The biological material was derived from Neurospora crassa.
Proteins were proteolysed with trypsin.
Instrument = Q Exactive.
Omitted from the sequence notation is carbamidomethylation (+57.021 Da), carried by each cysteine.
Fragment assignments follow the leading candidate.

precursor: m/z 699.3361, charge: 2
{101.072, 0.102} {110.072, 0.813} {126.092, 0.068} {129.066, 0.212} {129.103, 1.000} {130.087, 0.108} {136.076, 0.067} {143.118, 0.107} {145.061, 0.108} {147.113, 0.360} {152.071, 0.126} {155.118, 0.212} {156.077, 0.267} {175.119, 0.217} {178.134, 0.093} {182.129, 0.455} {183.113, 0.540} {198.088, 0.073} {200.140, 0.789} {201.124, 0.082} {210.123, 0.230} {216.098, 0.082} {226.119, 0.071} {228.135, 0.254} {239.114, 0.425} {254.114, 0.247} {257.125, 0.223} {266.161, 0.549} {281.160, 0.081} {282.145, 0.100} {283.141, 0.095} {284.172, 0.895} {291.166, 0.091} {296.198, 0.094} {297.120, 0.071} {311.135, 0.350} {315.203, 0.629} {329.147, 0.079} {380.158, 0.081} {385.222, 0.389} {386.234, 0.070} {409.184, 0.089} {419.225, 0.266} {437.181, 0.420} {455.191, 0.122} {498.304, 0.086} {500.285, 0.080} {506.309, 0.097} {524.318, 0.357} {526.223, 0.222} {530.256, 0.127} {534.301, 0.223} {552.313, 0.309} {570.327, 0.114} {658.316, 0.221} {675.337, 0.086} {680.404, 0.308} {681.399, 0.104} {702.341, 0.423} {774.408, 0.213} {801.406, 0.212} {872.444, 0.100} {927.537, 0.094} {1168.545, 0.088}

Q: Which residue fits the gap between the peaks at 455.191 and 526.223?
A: With a residue mass of 71.037, alanine (A) matches the gap of 71.032.

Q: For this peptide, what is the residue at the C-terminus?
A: Lysine, i.e. K.

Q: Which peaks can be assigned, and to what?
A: y1+ +K = 147.113, y3+ +PA = 315.203, y4+ +A = 386.234, y5+ +N = 500.285, y7+ +SD = 702.341, y8+ +V = 801.406, y9+ +A = 872.444, b3+ +(-17.03)-QAA = 254.114, b4+ +G = 311.135, b6+ +SG = 455.191, b7+ +A = 526.223, y1-H2O+ = 129.103, y1-NH3+ = 130.087, y2-H2O+ = 200.140, y2-NH3+ = 201.124, b5-H2O+ = 380.158, b6-H2O+ = 437.181, a3+ = 226.119, a4+ = 283.141, int AGS-H2O = 198.088, int AGS = 216.098, imm. Q = 101.072

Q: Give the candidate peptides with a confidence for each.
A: (-17.03)-QAAGSGAAVSDNAPAK
How sure: very strong, 99%
Alternative assignments: nothing close

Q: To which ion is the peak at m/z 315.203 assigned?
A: The peak at m/z 315.203 comes from y3+, that is, the last 3 residues (PAK), charge 1+.

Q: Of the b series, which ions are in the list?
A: b3, b4, b6 and b7.